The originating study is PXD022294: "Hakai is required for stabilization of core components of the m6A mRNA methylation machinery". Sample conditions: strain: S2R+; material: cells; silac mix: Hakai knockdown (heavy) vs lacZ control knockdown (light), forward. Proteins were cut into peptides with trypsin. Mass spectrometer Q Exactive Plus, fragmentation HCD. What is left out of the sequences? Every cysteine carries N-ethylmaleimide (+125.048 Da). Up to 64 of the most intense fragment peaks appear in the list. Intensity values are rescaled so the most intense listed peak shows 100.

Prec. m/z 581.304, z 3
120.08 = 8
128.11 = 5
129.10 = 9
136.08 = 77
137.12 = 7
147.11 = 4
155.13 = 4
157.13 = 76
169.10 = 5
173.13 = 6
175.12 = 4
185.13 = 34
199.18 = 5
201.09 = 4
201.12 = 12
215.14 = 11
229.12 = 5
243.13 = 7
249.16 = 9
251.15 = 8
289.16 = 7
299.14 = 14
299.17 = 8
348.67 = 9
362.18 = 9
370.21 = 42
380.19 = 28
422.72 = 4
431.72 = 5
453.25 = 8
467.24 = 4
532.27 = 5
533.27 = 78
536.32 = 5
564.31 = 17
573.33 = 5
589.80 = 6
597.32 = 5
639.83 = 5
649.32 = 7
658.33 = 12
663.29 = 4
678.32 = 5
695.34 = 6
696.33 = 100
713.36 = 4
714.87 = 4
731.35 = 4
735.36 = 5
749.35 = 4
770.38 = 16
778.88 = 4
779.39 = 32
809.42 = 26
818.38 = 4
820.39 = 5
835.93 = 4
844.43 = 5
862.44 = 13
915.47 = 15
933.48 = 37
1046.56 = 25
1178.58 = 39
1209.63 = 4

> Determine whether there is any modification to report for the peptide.
Yes. Modification entry: a heavy SILAC label on R15.

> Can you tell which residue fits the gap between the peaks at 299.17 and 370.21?
Gap of 71.04 observed, consistent with residue mass 71.04 for alanine (A).

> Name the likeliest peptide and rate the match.
AIELHPNSAIYYANR[Label:13C(6)15N(4)]
Probability: 99%

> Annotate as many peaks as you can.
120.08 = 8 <?>
128.11 = 5 <?>
129.10 = 9 <?>
136.08 = 77 <imm. Y>
137.12 = 7 <?>
147.11 = 4 <?>
155.13 = 4 <?>
157.13 = 76 <a2>
169.10 = 5 <?>
173.13 = 6 <?>
175.12 = 4 <?>
185.13 = 34 <b2>
199.18 = 5 <?>
201.09 = 4 <?>
201.12 = 12 <?>
215.14 = 11 <int. IE-CO>
229.12 = 5 <?>
243.13 = 7 <int. IE>
249.16 = 9 <?>
251.15 = 8 <int. LH>
289.16 = 7 <?>
299.14 = 14 <?>
299.17 = 8 <y2>
348.67 = 9 <y5++>
362.18 = 9 <int. ELH-H2O>
370.21 = 42 <y3>
380.19 = 28 <int. ELH>
422.72 = 4 <b8-H2O++>
431.72 = 5 <b8++>
453.25 = 8 <?>
467.24 = 4 <b9++>
532.27 = 5 <y9-H2O++>
533.27 = 78 <y4>
536.32 = 5 <a5>
564.31 = 17 <b5>
573.33 = 5 <?>
589.80 = 6 <y10++>
597.32 = 5 <?>
639.83 = 5 <?>
649.32 = 7 <y11-H2O++>
658.33 = 12 <y11++>
663.29 = 4 <?>
678.32 = 5 <?>
695.34 = 6 <?>
696.33 = 100 <y5>
713.36 = 4 <b13-H2O++>
714.87 = 4 <y12++>
731.35 = 4 <?>
735.36 = 5 <?>
749.35 = 4 <?>
770.38 = 16 <b14-H2O++>
778.88 = 4 <?>
779.39 = 32 <b14++>
809.42 = 26 <y6>
818.38 = 4 <?>
820.39 = 5 <?>
835.93 = 4 <y14++>
844.43 = 5 <b8-H2O>
862.44 = 13 <b8>
915.47 = 15 <b9-H2O>
933.48 = 37 <b9>
1046.56 = 25 <b10>
1178.58 = 39 <y10>
1209.63 = 4 <b11>

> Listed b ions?
b2, b5, b8, b9, b10, b11 and b14.

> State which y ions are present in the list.
y2, y3, y4, y5, y6, y10, y11, y12 and y14.

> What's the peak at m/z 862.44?
The ion at m/z 862.44 is b8, corresponding to the first 8 residues (AIELHPNS), charge 1+.